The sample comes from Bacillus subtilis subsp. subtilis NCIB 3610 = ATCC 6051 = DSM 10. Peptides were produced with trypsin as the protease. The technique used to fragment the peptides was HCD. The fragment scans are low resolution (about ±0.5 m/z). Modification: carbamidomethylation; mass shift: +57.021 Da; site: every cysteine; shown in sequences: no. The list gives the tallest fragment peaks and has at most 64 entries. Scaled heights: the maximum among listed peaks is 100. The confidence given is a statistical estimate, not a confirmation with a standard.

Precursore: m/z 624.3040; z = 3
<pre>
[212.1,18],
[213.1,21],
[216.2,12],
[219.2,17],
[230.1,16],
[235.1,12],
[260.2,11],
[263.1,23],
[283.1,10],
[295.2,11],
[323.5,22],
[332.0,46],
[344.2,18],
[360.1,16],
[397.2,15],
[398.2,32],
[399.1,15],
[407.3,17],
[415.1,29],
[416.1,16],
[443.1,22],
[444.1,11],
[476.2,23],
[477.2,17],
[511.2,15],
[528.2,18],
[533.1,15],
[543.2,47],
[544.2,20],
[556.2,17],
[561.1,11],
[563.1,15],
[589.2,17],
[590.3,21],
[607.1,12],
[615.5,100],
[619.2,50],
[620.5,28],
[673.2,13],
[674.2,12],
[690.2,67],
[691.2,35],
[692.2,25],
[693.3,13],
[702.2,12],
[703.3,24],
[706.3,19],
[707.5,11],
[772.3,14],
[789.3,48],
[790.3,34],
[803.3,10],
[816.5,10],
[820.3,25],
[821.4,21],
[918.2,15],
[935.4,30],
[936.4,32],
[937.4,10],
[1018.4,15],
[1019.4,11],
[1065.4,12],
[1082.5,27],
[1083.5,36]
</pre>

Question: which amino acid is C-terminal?
Lysine, symbol K.

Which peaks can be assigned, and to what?
y2 +LK = 260.2, y3 +F = 407.3, y5 +PD = 619.2, y6 +S = 706.3, y7 +N = 820.3, y8 +D = 935.4, y9 +F = 1082.5, b5 = 543.2, b6 +F = 690.2, b7 +V = 789.3, b8 +F = 936.4, y9-NH3 = 1065.4, b6-NH3 = 673.2, b7-NH3 = 772.3, b5 iso1 = 544.2, b6 iso1 = 691.2, y6 iso1 = 707.5, b8 iso1 = 937.4

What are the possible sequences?
KQGNDFVFDNSPDFLK
P(correct): 99%

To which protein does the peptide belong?
Aldo-keto reductase IolS (iolS, P46336), residues 89 to 104.

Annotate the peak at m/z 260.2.
m/z 260.2 is identified as y2, representing the last 2 residues (LK), charge 1+.

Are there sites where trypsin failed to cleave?
1, namely after K1.